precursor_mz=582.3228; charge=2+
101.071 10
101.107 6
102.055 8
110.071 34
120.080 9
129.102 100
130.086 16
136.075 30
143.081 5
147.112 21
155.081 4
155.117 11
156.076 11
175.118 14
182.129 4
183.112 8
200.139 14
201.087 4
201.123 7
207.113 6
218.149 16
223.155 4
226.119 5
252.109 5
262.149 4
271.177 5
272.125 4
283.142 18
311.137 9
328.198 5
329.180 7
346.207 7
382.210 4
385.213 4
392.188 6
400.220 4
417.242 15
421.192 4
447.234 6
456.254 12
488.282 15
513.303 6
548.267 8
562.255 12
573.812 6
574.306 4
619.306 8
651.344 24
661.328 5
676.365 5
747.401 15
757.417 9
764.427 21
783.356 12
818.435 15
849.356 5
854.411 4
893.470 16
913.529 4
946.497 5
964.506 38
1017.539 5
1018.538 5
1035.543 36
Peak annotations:
* 101.071 = immonium Q
* 101.107 = a1
* 102.055 = immonium E
* 129.102 = y1-H2O
* 130.086 = y1-NH3
* 136.075 = immonium Y
* 143.081 = int AA
* 147.112 = y1
* 182.129 = b2-H2O
* 183.112 = b2-NH3
* 200.139 = b2
* 201.087 = int AE
* 201.123 = y2-NH3
* 218.149 = y2
* 271.177 = b3
* 272.125 = int AAE
* 328.198 = y3-H2O
* 329.180 = y3-NH3
* 346.207 = y3
* 382.210 = b4-H2O
* 400.220 = b4
* 417.242 = y4
* 447.234 = y8^2
* 488.282 = y5
* 513.303 = b5
* 573.812 = precursor-NH3^2
* 651.344 = y6
* 676.365 = b6
* 747.401 = b7
* 764.427 = y7
* 818.435 = b8
* 893.470 = y8
* 946.497 = b9
* 964.506 = y9
* 1017.539 = b10
* 1018.538 = b10 isotope
* 1035.543 = y10
Likeliest peptide: KAAELYAAQAK
Certainty: secure, 99%
PTMs: none; Precursor mass error: -3.1 ppm; Backbone bonds with an ion: 10 of 10; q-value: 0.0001; Source protein: NAD(P) transhydrogenase subunit alpha (VC_A0563, Q9KM26); Organism: Vibrio cholerae; Order not shown by the fragments: none

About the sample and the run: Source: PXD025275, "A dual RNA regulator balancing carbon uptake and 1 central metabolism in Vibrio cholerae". Species: Vibrio cholerae O1 biovar El Tor str. N16961. The sample: material: cell lysate immunoprecipitate; genotype: wild type with SPA-tagged vcdP over-expression plasmid; treatment: anti-FLAG pull-down; medium: LB; time: mid-log phase. Enzyme used for proteolysis: trypsin. Data were collected with HCD fragmentation on Q Exactive Plus.